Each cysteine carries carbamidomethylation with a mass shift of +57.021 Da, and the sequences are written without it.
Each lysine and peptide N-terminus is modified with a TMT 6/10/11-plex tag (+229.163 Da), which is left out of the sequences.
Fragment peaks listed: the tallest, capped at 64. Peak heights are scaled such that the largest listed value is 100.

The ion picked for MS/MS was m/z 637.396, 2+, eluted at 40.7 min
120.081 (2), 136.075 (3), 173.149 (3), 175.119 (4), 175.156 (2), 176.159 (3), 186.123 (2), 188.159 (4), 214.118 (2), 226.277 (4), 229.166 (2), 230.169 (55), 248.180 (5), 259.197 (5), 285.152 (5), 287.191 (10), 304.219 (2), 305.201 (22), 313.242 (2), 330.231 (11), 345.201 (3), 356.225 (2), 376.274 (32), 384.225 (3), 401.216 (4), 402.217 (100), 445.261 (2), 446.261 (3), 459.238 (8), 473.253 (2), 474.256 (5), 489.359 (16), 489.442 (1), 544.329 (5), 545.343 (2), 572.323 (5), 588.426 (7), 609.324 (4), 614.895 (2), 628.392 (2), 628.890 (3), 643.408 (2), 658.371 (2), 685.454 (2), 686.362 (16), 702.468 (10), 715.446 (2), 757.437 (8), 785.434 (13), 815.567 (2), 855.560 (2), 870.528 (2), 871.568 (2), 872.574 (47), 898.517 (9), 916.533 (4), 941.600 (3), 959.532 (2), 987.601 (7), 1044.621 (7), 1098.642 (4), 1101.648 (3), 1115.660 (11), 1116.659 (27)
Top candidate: GN[Deamidated]GINVLK (almost certain)
Calculated monoisotopic mass: 1272.7807 Da
Backbone bonds with an ion: 7 of 7
Residues whose order the peaks leave open: none
Assigned peaks: internal NV-CO at 186.123 | internal NV at 214.118 | cleaved tag at 230.169 | a1 at 259.197 | internal GIN at 285.152 | b1 at 287.191 | y1 at 376.274 | internal GINV at 384.225 | b2 at 402.217 | b3 at 459.238 | y2 at 489.359 | a4 at 544.329 | b4 at 572.323 | y3 at 588.426 | p-H2O++ at 628.392 | a5 at 658.371 | b5 at 686.362 | y4 at 702.468 | a6 at 757.437 | b6 at 785.434 | a7 at 870.528 | y6 at 872.574 | b7 at 898.517 | y7 at 987.601

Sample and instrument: The sample was sourced from Homo sapiens. Recorded for this sample: strain: SaOS-2; material: osteosarcoma cells; tmt mix: MST4 overexpression and empty vector control, three replicates each. The protease here was trypsin. Spectra were acquired by HCD fragmentation; the instrument was Orbitrap Fusion.